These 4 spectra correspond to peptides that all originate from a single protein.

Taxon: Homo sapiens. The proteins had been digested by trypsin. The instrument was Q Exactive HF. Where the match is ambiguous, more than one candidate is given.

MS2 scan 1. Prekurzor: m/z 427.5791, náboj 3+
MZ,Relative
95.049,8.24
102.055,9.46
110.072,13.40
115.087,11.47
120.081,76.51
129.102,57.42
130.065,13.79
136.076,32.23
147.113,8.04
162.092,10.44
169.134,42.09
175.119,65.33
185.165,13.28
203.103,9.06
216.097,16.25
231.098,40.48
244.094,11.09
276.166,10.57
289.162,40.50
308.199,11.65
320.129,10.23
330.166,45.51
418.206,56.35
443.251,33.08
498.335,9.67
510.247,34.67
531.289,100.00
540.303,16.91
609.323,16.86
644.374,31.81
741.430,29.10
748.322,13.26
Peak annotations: y1 +R at 175.119, y2 +N at 289.162, y3 +E at 418.206, y4 +I at 531.289, y5 +L at 644.374, y6 +P at 741.430, b2 +TE at 231.098, b3 +V at 330.166, b4 +I at 443.251, b5 +P at 540.303, a2 at 203.103, int EN-CO at 216.097, int EN at 244.094, int IPP at 308.199, imm(E) at 102.055
Top candidate: TEVIPPLIENR, near certain, 99%

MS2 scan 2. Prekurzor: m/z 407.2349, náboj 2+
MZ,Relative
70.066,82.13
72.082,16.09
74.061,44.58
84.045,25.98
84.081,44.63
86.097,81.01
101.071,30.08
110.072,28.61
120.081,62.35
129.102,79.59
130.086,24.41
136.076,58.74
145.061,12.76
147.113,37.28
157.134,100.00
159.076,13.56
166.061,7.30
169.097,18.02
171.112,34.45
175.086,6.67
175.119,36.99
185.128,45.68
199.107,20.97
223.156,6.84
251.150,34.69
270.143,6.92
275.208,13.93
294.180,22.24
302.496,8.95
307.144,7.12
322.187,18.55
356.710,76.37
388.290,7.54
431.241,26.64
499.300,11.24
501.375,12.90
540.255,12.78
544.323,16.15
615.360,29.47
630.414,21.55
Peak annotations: y1 +K at 147.113, y2 +F at 294.180, y3 +H at 431.241, y4 +L at 544.323, y5 +A at 615.360, y6 2+ +P at 356.710, b2 +TP at 199.107, b3 +A at 270.143, y1-H2O at 129.102, y1-NH3 at 130.086, a1 at 74.061, a2 at 171.112, int AL-CO at 157.134, int PA at 169.097, int AL at 185.128, int LH-CO at 223.156, int LH at 251.150, int ALH at 322.187, imm(P) at 70.066, imm(K-NH3) at 84.081, imm(L/I) at 86.097, imm(H) at 110.072, imm(F) at 120.081
Top candidate: TPALHFK, near certain, 99%

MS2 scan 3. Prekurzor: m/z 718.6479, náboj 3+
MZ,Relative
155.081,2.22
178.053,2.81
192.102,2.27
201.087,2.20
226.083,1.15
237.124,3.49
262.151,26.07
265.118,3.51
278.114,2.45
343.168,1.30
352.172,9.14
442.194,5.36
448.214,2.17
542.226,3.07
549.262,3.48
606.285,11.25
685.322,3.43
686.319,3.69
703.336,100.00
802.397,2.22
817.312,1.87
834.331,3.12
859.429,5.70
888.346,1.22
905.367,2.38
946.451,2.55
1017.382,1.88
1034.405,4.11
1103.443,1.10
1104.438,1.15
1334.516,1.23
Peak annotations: y2 +SR at 262.151, y4 +AD at 448.214, y5 +T at 549.262, y6 +G at 606.285, y7 +P at 703.336, y7 2+ at 352.172, y8 +V at 802.397, y9 +G at 859.429, y10 +S at 946.451, b2 +YT at 265.118, b4 +YN at 542.226, b6 +YE at 834.331, b7 +A at 905.367, b8 +E at 1034.405, y7-H2O at 685.322, y7-H2O 2+ at 343.168, b7-NH3 at 888.346, b8-NH3 at 1017.382, b12-H2O at 1334.516, a2 at 237.124, int PG at 155.081, int EA at 201.087, int YN at 278.114, int PGTAD at 442.194
Top candidate: YTYNYEAESSSGVPGTADSR, near certain, 99%

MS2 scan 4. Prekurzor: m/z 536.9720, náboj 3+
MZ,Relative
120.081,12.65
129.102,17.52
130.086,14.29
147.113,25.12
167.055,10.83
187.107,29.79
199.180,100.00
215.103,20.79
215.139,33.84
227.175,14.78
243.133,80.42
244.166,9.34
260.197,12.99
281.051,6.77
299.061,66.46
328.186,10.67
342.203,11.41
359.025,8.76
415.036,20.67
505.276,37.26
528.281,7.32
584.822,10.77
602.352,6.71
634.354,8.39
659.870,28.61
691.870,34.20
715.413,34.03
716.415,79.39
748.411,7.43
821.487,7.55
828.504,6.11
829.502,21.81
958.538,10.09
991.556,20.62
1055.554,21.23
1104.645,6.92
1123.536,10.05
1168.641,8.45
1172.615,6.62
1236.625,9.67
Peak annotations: y1 +K at 147.113, y2 +L at 260.197, y6 at 821.487, y8 +SM[+15.9949] at 1055.554, y8 2+ at 528.281, y9 +I at 1168.641, y9 2+ at 584.822, y10 2+ +V at 634.354, y11 2+ +D at 691.870, y12 2+ +I at 748.411, b2 +LI at 227.175, b3 +D at 342.203, b10 at 1236.625, y1-H2O at 129.102, y1-NH3 at 130.086, y8-CH4SO at 991.556, y9-CH4SO at 1104.645, y11-CH4SO 2+ at 659.870, y12-CH4SO 2+ at 716.415, a2 at 199.180, int IDV at 328.186
Top candidate: LIDVISM[+15.9949]YRELLK, near certain, 99%

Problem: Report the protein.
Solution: Apolipoprotein B-100 (APOB, P04114).